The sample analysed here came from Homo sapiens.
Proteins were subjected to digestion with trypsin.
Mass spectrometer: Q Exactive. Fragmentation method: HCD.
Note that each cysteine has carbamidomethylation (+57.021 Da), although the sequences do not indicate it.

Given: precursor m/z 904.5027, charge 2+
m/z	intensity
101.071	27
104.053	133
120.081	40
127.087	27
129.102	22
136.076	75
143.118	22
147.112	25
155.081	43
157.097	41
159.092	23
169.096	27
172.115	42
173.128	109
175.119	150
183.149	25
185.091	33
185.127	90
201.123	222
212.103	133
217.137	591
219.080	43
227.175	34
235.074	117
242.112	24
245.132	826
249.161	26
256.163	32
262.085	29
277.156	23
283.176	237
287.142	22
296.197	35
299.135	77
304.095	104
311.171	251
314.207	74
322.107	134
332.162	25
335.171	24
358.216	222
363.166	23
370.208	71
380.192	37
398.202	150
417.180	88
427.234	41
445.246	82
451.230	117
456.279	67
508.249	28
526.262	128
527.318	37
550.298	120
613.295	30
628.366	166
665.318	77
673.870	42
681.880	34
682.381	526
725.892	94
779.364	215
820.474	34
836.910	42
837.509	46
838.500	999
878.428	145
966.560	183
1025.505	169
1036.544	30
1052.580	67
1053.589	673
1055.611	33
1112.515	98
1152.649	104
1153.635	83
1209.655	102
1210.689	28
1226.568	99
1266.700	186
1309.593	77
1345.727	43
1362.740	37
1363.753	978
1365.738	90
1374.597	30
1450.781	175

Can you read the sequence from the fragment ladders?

In neutral form, the 2+ precursor at m/z 904.5027 has a mass of 1806.991 Da.

With water plus a proton (19.018) as the starting point, the y ladder from the C-terminus reads:
y1 185.127: +166.109 = R(+10.01)
y2 256.163: +71.036 = A
y4 456.279: +200.116 = a mass that would fit L/I + S, or T + V
y5 527.318: +71.039 = A
y6 628.366: +101.048 = T
y8 838.500: +210.134 = a mass that would fit L/I + P
y9 966.560: +128.060 = Q
y10 1053.589: +87.029 = S
y11 1152.649: +99.060 = V
y? 1266.700: +114.051 = a mass that would fit N, or G + G
y? 1363.753: +97.053 = P
y? 1450.781: +87.028 = S
Intact peptide (MH+) less the final y ion: 357.22 = residues not identified by this step

b series (read from the N-terminus; start 1.007, a proton):
b2 245.132: +244.125 = a mass that would fit F + P, or L/I + M
b3 358.216: +113.084 = L/I
b4 445.246: +87.030 = S

From these steps alone: [244.125 Da]LSP[114.051 Da]VSQ[210.134 Da]TA[200.116 Da]AR(+10.01). Mass does not tell L from I, so L stands for either.

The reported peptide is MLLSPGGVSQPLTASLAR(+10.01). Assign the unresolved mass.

- ML: calculated 244.125, observed 244.125
- GG: calculated 114.043, observed 114.051
- PL: calculated 210.137, observed 210.134
- SL: calculated 200.116, observed 200.116
Peptide mass: 1806.990 Da (calculated).

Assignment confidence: 0.99
Identified fragments:
m/z 838.500: y8
m/z 1363.753: y14
m/z 245.132: b2
m/z 1053.589: y10
m/z 217.137: a2
m/z 682.381: y14++
m/z 311.171: int PGGV
m/z 201.123: int LS
m/z 358.216: b3
m/z 1266.700: y13
m/z 966.560: y9
m/z 1450.781: y15
m/z 628.366: y6
m/z 398.202: int PGGVS
m/z 104.053: imm M
m/z 212.103: int PGG
m/z 526.262: int PGGVSQ
m/z 173.128: int LS-CO
m/z 1152.649: y11
m/z 725.892: y15++
m/z 185.127: y1
m/z 445.246: b4
m/z 299.135: int SPGG
m/z 314.207: int LLS
m/z 456.279: y4
m/z 155.081: int PG
m/z 673.870: y14-NH3++
m/z 427.234: b4-H2O
m/z 157.097: int GV
m/z 527.318: y5
m/z 296.197: int LLS-H2O
m/z 227.175: int LL
m/z 185.091: int SP
m/z 256.163: y2
m/z 101.071: imm Q
m/z 127.087: int PG-CO
m/z 242.112: int SPG
m/z 129.102: int GV-CO